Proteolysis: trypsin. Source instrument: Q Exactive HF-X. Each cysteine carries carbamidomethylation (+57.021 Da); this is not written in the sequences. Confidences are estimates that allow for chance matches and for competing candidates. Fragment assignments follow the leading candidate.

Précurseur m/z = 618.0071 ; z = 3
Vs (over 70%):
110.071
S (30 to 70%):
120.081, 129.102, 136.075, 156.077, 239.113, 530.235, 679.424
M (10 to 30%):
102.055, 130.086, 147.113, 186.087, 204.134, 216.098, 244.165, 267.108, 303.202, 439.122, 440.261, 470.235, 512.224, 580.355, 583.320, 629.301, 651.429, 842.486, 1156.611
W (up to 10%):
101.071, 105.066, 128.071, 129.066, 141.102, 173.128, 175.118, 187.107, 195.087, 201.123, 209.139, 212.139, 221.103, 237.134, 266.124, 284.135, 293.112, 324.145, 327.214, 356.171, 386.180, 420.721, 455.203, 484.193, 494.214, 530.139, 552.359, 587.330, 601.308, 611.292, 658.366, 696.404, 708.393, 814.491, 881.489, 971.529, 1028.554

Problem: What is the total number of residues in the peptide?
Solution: The peptide has 17 residues.

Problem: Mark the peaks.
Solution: immonium Q (101.07), immonium E (102.06), immonium H (110.07), immonium Y (136.08), y1 (156.08), y2-H2O (266.12), y2-NH3 (267.11), y2 (284.14), b3 (327.21), y4 (470.24), a6 (552.36), b6 (580.36), y5 (583.32), a7 (651.43), b7 (679.42), y6 (696.40), a8 (814.49), b8 (842.49), y8 (881.49), b9 (971.53), b10 (1028.55), b11 (1156.61)

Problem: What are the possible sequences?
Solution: GLRPGVVYEGQLISVQH
Certainty: confident, 99%
Alternatives: nothing close

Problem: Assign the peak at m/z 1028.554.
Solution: Identity of m/z 1028.554: b10 - the first 10 residues (GLRPGVVYEG), charge 1+.

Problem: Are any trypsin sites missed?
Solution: No missed cleavages.

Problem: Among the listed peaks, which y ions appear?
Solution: y1, y2, y4, y5, y6 and y8.

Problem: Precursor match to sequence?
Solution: Expected m/z 618.0074; deviation -0.4 ppm.